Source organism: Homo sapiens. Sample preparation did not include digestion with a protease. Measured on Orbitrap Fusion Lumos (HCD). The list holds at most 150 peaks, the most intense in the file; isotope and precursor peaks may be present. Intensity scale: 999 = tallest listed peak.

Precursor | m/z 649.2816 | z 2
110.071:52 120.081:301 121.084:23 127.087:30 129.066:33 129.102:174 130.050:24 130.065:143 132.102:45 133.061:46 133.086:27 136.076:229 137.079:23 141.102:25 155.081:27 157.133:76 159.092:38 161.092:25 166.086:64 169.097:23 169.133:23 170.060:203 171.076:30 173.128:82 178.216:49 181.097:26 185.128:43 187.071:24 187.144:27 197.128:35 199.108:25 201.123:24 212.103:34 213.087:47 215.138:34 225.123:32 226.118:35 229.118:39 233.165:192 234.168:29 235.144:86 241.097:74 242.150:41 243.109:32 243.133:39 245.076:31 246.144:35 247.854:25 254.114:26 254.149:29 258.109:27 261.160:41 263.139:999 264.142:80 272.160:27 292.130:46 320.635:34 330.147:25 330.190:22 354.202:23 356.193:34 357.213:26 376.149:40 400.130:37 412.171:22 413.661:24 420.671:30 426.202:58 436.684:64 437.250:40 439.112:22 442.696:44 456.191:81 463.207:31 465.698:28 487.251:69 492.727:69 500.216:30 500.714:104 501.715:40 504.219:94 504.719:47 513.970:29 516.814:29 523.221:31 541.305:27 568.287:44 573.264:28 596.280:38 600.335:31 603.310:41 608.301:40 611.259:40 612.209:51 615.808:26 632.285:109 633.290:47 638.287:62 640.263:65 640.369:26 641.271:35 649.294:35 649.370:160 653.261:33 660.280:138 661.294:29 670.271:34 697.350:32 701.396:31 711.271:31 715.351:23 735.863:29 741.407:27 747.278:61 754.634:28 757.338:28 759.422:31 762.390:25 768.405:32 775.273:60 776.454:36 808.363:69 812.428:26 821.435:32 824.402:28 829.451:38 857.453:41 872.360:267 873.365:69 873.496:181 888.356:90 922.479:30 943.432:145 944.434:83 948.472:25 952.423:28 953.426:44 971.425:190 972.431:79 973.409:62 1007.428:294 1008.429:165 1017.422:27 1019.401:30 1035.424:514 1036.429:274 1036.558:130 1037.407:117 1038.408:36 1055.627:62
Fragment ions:
- y1, 166.086
- y2, 263.139
- y3, 426.202
- y5, 638.287
- y8, 1037.407
- b2, 261.160
- b4, 523.221
- b5, 660.280
- b6, 757.338
- b7, 872.360
- b7(2+), 436.684
- b8, 1035.424
- y8-CH4SO, 973.409
- y8-H2O, 1019.401
- b5-CH4SO, 596.280
- b7-CH4SO, 808.363
- b8-CH4SO, 971.425
- b8-H2O, 1017.422
- a2, 233.165
- a5, 632.285
- a8, 1007.428
- internal PDY, 376.149
- internal M(+15.99)DH, 400.130
- H immonium, 110.071
- F immonium, 120.081
- Y immonium, 136.076
- F immonium+i, 121.084
- Y immonium+i, 137.079
- a2+i, 234.168
- y2+i, 264.142
- a5+i, 633.290
- b7+i, 873.365
- b8-CH4SO+i, 972.431
- a8+i, 1008.429
- b8+i, 1036.429
- y8+i, 1038.408
Peptide candidates:
* FLM(+15.99)DHPDYPF (prob. 99%)
Elemental formula: C62H80N12O17S
Monoisotopic mass: 1296.5485 Da
Precursor error: +0.1 ppm
Matched intensity: 48%
Bond coverage: 7 of 9
Protein: Aldo-keto reductase family 1 member C4 (AKR1C4, P17516)
Position in protein: 310-319
Neutral mass: 1296.549 Da